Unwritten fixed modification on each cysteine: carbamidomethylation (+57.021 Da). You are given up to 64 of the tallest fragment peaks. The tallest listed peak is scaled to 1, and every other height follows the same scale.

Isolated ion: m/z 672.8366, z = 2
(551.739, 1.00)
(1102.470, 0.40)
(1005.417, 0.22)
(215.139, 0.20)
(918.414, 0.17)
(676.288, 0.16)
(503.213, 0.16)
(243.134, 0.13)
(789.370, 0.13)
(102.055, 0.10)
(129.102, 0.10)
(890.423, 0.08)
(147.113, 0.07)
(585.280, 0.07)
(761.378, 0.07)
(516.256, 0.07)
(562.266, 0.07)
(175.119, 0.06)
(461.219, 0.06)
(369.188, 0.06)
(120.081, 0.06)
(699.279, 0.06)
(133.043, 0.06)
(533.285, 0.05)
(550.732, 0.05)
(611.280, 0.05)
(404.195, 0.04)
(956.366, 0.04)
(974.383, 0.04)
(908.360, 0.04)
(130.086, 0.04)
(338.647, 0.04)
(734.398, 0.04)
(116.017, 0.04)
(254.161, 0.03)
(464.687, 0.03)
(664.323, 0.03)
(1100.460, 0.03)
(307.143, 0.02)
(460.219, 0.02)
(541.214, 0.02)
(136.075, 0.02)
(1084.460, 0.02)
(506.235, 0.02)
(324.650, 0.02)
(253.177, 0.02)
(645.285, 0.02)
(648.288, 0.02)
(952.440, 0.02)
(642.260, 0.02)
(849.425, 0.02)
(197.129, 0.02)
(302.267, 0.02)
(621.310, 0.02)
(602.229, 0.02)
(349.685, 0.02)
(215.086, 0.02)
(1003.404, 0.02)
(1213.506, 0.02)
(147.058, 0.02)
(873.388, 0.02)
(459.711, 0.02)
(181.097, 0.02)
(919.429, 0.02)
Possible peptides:
#1 (pyro)-QLRDDINNFAR	highly likely, 90%
Calculated mass: 1343.6582 Da; Mass error: +0.3 ppm; Share of listed intensity explained: 7%; From protein: Serine hydroxymethyltransferase (SHMT2, D8LUA3); Location: 464-474; Precursor neutral mass: 1343.659 Da
Fragment annotation:
(551.739, 1.00) <unknown>
(1102.470, 0.40) <unknown>
(1005.417, 0.22) <unknown>
(215.139, 0.20) <unknown>
(918.414, 0.17) <unknown>
(676.288, 0.16) <unknown>
(503.213, 0.16) <unknown>
(243.134, 0.13) <unknown>
(789.370, 0.13) <unknown>
(102.055, 0.10) <unknown>
(129.102, 0.10) <unknown>
(890.423, 0.08) <unknown>
(147.113, 0.07) <unknown>
(585.280, 0.07) <unknown>
(761.378, 0.07) <unknown>
(516.256, 0.07) <unknown>
(562.266, 0.07) <unknown>
(175.119, 0.06) <y1>
(461.219, 0.06) <unknown>
(369.188, 0.06) <unknown>
(120.081, 0.06) <imm(F)>
(699.279, 0.06) <unknown>
(133.043, 0.06) <unknown>
(533.285, 0.05) <unknown>
(550.732, 0.05) <unknown>
(611.280, 0.05) <b5>
(404.195, 0.04) <unknown>
(956.366, 0.04) <unknown>
(974.383, 0.04) <unknown>
(908.360, 0.04) <unknown>
(130.086, 0.04) <unknown>
(338.647, 0.04) <unknown>
(734.398, 0.04) <y6>
(116.017, 0.04) <unknown>
(254.161, 0.03) <unknown>
(464.687, 0.03) <unknown>
(664.323, 0.03) <precursor-NH3^2>
(1100.460, 0.03) <unknown>
(307.143, 0.02) <unknown>
(460.219, 0.02) <unknown>
(541.214, 0.02) <unknown>
(136.075, 0.02) <unknown>
(1084.460, 0.02) <unknown>
(506.235, 0.02) <unknown>
(324.650, 0.02) <unknown>
(253.177, 0.02) <unknown>
(645.285, 0.02) <unknown>
(648.288, 0.02) <unknown>
(952.440, 0.02) <b8>
(642.260, 0.02) <unknown>
(849.425, 0.02) <y7>
(197.129, 0.02) <a2>
(302.267, 0.02) <unknown>
(621.310, 0.02) <y5>
(602.229, 0.02) <unknown>
(349.685, 0.02) <unknown>
(215.086, 0.02) <unknown>
(1003.404, 0.02) <unknown>
(1213.506, 0.02) <unknown>
(147.058, 0.02) <unknown>
(873.388, 0.02) <unknown>
(459.711, 0.02) <unknown>
(181.097, 0.02) <unknown>
(919.429, 0.02) <unknown>

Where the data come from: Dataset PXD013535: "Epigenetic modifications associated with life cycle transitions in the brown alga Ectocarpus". Species sampled: Ectocarpus siliculosus. Sample details: strain: Ec32; material: histones from isolated nuclei; extract: acid-extracted histones, SDS-PAGE gel band, protease digest. Proteins were cut into peptides with trypsin. Fragmentation was carried out by HCD, with Q Exactive HF-X as the instrument.